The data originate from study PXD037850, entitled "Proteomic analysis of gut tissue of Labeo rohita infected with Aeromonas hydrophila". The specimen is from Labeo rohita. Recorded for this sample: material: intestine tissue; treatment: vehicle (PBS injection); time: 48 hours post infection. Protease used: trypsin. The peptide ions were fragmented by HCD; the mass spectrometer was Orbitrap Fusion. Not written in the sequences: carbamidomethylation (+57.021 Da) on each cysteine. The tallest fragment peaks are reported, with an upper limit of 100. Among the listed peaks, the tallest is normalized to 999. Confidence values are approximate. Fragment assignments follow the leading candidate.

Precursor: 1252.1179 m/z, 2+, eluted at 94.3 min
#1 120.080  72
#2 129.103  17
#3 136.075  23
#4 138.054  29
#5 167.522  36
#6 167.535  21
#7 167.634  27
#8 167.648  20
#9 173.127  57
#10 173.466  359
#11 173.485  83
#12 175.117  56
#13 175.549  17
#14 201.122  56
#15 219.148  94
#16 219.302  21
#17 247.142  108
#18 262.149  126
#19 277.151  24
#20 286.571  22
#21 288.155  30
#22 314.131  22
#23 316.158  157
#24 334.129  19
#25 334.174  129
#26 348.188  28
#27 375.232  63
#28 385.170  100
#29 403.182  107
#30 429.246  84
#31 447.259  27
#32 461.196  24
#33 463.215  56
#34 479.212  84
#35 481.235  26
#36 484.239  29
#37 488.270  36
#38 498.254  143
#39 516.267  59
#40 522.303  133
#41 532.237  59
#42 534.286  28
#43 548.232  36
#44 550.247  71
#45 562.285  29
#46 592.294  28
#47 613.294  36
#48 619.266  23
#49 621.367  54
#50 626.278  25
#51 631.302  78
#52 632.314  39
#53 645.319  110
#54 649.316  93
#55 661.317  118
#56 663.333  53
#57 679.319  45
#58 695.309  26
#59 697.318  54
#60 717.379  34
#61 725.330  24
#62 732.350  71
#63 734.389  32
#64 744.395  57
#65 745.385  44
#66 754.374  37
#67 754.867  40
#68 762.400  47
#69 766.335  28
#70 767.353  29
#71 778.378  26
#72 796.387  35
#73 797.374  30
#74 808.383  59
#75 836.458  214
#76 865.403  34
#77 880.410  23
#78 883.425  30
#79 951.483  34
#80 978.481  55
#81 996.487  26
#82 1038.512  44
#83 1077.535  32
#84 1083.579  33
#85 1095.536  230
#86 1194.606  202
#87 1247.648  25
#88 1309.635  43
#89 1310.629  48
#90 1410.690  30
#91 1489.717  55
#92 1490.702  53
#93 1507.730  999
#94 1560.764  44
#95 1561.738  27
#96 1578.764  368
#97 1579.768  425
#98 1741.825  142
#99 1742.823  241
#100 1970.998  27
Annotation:
175.117  y1
262.149  y2
375.232  y3
522.303  y4
621.367  y5
836.458  y7
951.483  y8
1038.512  y9
1095.536  y10
1410.690  y13
1507.730  y14
754.374  y14²⁺
1578.764  y15
1741.825  y16
247.142  b2
334.174  b3
447.259  b4
534.286  b5
649.316  b6
762.400  b7
996.487  b9
1194.606  b11
1309.635  b12
1077.535  y10-H2O
1489.717  y14-H2O
1490.702  y14-NH3
1560.764  y15-H2O
1561.738  y15-NH3
429.246  b4-H2O
631.302  b6-H2O
744.395  b7-H2O
978.481  b9-H2O
219.148  a2
173.127  internal SI-CO
201.122  internal SI
277.151  internal LY
288.155  internal SIS
314.131  internal PTD
348.188  internal LYA
385.170  internal APTD
403.182  internal SISD
463.215  internal DLYA
479.212  internal SDLY
120.080  imm. F
136.075  imm. Y
1310.629  b12 iso1
1579.768  y15 iso1
1742.823  y16 iso1
Best match: FVSISDLYAPTDVGSDSQVFISR
How sure: 0.99
Next best: -
Modifications: none
Formula: C112H171N27O38
Monoisotopic mass: 2502.2278 Da
Mass error: -2.6 ppm
Explained intensity: 67%
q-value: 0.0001
Precursor neutral mass: 2502.221 Da
Order not shown by the fragments: F1-V2, S17-Q18